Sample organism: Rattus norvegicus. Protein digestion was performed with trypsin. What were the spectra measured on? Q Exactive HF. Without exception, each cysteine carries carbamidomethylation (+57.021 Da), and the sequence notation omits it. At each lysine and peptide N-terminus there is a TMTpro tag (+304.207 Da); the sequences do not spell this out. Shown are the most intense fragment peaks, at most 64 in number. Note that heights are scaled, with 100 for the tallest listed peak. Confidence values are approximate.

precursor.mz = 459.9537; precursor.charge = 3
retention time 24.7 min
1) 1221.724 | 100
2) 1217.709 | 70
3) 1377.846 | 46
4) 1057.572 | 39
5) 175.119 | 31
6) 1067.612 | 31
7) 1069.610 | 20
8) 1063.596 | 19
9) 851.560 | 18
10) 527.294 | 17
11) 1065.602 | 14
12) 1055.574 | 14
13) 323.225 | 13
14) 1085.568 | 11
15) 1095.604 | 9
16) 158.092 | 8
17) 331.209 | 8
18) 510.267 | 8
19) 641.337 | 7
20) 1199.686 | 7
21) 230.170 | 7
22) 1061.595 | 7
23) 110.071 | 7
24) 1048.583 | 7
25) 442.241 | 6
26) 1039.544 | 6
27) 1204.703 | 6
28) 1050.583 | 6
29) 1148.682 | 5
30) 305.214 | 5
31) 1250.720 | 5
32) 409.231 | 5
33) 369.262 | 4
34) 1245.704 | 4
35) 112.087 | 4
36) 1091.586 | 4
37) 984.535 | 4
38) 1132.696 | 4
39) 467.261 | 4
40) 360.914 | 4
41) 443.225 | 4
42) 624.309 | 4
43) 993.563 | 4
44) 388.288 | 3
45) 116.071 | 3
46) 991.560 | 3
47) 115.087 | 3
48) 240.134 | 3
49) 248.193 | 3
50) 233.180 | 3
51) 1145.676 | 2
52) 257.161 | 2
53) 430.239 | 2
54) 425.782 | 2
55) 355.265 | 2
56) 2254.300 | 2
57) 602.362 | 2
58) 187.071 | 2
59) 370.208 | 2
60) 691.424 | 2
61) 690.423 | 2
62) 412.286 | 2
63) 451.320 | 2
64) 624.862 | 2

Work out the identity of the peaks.
175.119: y1 | 430.239: y4 | 527.294: y5 | 641.337: y6 | 369.262: b1++ | 851.560: b2 | 1132.696: b5 | 158.092: y1-NH3 | 510.267: y5-NH3 | 624.309: y6-NH3 | 1377.846: parent | 112.087: immonium R-NH3 | 305.214: cleaved tag

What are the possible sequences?
KNPPSAR, 99%

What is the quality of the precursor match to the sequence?
The calculated m/z is 459.9535, so the error is +0.5 ppm.

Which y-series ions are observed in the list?
y1, y4, y5 and y6.